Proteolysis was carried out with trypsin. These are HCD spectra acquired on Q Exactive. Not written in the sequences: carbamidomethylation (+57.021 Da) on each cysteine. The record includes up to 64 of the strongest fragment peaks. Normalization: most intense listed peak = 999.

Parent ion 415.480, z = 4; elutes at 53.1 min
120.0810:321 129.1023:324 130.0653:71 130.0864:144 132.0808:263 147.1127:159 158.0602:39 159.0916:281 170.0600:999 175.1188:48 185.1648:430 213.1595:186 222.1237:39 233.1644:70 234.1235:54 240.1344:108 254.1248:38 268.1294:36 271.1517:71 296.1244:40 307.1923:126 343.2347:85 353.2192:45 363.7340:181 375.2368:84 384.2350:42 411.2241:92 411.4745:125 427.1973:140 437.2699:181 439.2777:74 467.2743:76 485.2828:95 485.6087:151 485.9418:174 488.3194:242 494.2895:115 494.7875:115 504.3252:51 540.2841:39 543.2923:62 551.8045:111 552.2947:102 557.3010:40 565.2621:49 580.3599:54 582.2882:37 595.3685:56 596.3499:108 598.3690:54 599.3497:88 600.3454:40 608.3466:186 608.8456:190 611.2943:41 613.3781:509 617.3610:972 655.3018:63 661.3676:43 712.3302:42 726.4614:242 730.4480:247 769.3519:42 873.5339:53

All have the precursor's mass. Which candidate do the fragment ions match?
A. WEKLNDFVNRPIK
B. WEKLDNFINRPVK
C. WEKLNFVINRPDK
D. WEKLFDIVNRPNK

Option B. The matched b and y ions number 9 for A, 11 for B, 5 for C and 4 for D.

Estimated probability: 99%
Explained peaks: 120.0810 (imm F) | 129.1023 (y1-H2O) | 130.0864 (y1-NH3) | 147.1127 (y1) | 159.0916 (imm W) | 307.1923 (y5++) | 343.2347 (y3) | 363.7340 (y6++) | 384.2350 (internal INR) | 411.2241 (prec-NH3++++) | 411.4745 (prec-NH3++++ isotope) | 427.1973 (b3-NH3) | 437.2699 (y7++) | 467.2743 (internal NRPV) | 494.2895 (y8++) | 494.7875 (y8++ isotope) | 540.2841 (b4-NH3) | 543.2923 (y9-NH3++) | 551.8045 (y9++) | 596.3499 (y5-NH3) | 608.3466 (y10++) | 608.8456 (y10++ isotope) | 613.3781 (y5) | 655.3018 (b5-NH3) | 726.4614 (y6) | 769.3519 (b6-NH3) | 873.5339 (y7)